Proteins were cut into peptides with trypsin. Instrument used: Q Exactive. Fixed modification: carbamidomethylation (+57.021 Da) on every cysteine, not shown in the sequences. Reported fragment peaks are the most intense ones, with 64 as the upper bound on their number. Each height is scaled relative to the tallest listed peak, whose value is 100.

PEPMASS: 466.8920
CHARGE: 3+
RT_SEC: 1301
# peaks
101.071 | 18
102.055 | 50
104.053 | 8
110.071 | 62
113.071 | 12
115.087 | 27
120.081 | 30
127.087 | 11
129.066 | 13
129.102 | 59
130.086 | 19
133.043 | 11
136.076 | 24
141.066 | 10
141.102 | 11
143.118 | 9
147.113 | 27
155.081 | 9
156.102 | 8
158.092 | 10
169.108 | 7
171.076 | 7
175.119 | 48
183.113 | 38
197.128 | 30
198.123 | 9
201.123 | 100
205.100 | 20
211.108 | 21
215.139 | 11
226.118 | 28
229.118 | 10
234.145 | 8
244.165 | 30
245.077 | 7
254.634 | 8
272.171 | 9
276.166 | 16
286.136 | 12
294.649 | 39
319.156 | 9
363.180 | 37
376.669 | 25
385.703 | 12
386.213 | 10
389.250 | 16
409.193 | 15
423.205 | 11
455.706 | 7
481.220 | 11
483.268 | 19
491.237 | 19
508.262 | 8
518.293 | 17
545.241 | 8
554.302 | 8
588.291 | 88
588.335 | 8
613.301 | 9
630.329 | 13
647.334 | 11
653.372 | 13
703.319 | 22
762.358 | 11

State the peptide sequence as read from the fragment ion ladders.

The neutral mass of the precursor (m/z 466.8920, 3+) is 1397.654 Da.

y series read C-terminus first; origin at water plus a proton (19.018):
y1 175.119: +156.101 = R
y2 276.166: +101.047 = T
y3 389.250: +113.084 = L/I
y4 518.293: +129.043 = E
y5 647.334: +129.041 = E
y6 762.358: +115.024 = D
MH+ exceeds the last y ion by 636.30, corresponding to a gap (residues unknown)

From the N-terminus, the b series, with one proton (1.007) as its origin:
b(n) 409.193: +408.186 = a gap (residues unknown)
b(n) 508.262: +99.069 = V

Across the two ladders, b 508.262 to the complement of y 762.358: 129.05 = E

Sequence with mass gaps: [gap 408.186]VEDEELTR. Read L as L or I.

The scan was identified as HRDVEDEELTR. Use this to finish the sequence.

Gap 408.186 -> HRD (408.187)
Total: 1397.654 Da calculated, 1397.654 Da from the precursor.

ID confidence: 99%
Fragment assignments: 102.055: imm E, 110.071: imm H, 158.092: y1-NH3, 175.119: y1, 205.100: b3++, 254.634: b4++, 276.166: y2, 319.156: b5++, 376.669: b6++, 389.250: y3, 409.193: b3, 491.237: b4-NH3, 508.262: b4, 518.293: y4, 647.334: y5, 762.358: y6